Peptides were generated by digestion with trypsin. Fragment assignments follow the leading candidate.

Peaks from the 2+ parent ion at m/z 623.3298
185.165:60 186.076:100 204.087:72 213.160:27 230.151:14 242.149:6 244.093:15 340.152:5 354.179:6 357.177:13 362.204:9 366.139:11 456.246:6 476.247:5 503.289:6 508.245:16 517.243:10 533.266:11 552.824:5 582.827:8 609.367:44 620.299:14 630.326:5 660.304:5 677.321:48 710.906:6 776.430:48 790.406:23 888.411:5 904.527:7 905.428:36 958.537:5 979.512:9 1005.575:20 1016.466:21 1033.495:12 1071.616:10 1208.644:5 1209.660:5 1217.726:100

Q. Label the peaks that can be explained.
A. y(3) 362.204, y(4) 476.247, y(5) 533.266, y(6) 620.299, y(7) 677.321, y(8) 790.406, y(9) 905.428, y(10) 1033.495, y(10)²⁺ 517.243, b(2) 213.160, b(4) 456.246, y(7)-NH3 660.304, y(9)-NH3 888.411, y(10)-NH3 1016.466, y(10)-H2O²⁺ 508.245, a(2) 185.165, LQD internal 357.177

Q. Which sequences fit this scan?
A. VLQDLGSGNSQK, probability 90%

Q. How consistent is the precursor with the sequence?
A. Compared with the calculated m/z (623.3253), the error amounts to +7.2 ppm.